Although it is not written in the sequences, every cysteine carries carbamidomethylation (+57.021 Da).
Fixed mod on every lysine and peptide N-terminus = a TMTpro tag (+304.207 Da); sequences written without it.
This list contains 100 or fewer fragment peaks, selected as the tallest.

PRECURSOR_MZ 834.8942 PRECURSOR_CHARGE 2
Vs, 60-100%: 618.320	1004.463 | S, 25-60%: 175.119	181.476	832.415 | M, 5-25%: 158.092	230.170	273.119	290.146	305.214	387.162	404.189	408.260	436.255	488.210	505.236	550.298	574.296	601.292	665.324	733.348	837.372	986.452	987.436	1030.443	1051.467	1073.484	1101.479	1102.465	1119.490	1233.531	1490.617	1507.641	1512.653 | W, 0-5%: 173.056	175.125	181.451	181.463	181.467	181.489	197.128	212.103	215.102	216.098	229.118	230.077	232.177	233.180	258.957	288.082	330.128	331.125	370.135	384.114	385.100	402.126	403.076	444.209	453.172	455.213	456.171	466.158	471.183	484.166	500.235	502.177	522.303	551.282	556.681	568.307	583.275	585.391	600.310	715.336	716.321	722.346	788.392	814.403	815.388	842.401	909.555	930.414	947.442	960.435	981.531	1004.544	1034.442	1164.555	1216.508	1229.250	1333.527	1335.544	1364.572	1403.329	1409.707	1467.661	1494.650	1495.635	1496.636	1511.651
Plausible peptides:
- MNN(deam)GDVDLTNDR - secure
Chemical formula: C60[13C]7H110N18[15N]2O27S
Calculated mass: 1667.7746 Da
Mass error: -0.4 ppm
Cleavages seen: 11 of 11
Protein: Contactin-1 (Cntn1, P12960)
Residues: 79-90
Observed mass: 1667.774 Da
Residues the ladder does not order: none
Peak assignments:
ion	m/z
y1-NH3	158.092
internal-N(deam)G	173.056
y1	175.119
internal-DV	215.102
internal-TN	216.098
internal-DL	229.118
internal-NN(deam)	230.077
y2-NH3	273.119
internal-N(deam)GD	288.082
y2	290.146
cleaved tag	305.214
internal-DVD	330.128
internal-TND	331.125
y3-NH3	387.162
internal-NN(deam)GD	402.126
y3	404.189
a1	408.260
b1	436.255
internal-DLTN	444.209
y4-NH3	488.210
y4	505.236
a2	522.303
b2	550.298
y5-H2O	600.310
y5-NH3	601.292
y5	618.320
b3	665.324
y6-H2O	715.336
y6-NH3	716.321
b4	722.346
y6	733.348
y7-H2O	814.403
y7-NH3	815.388
y7	832.415
b5	837.372
y8-NH3	930.414
y8	947.442
y9-H2O	986.452
y9-NH3	987.436
y9	1004.463
b7-NH3	1034.442
b7	1051.467
y10-H2O	1101.479
y10-NH3	1102.465
y10	1119.490
b8	1164.555
y11-NH3	1216.508
y11	1233.531

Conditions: Species listed for the study: Homo sapiens and Mus musculus. Experimental condition: run type: fraction series; material: hippocampus; tmt channels: wild type and Crbn knockout mice (4 each); fraction: 4. The protein sample was treated with trypsin for digestion. Fragmentation: HCD; instrument: Orbitrap Eclipse.